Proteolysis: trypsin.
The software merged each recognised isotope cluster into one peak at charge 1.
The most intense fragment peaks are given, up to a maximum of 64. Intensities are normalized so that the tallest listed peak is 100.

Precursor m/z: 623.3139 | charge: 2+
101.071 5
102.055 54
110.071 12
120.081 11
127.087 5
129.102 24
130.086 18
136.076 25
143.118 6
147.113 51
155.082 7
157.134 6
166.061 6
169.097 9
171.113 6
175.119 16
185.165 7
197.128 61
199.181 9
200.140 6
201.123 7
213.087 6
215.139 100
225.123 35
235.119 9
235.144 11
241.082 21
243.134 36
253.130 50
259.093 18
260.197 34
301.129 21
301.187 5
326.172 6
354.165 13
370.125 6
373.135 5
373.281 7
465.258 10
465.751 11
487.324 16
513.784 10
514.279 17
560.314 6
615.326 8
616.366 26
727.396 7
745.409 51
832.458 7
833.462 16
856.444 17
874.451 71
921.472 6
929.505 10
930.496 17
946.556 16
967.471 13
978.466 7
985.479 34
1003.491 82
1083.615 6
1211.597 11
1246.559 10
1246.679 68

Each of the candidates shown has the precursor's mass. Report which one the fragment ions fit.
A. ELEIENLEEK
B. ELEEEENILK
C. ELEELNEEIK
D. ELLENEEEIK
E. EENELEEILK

Option B. Per candidate, the matched b and y ions number 4 for A, 9 for B, 6 for C, 4 for D and 5 for E.

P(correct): 0.99
Peak assignments:
- a1, 102.055
- y1-H2O, 129.102
- y1-NH3, 130.086
- y1, 147.113
- a2, 215.139
- b2-H2O, 225.123
- int(EE-H2O), 241.082
- b2, 243.134
- int(EE), 259.093
- y2, 260.197
- b3-H2O, 354.165
- int(EEN), 373.135
- y3, 373.281
- y4, 487.324
- y5, 616.366
- y6-H2O, 727.396
- y6, 745.409
- y7-H2O, 856.444
- y7, 874.451
- y8-H2O, 985.479
- y8, 1003.491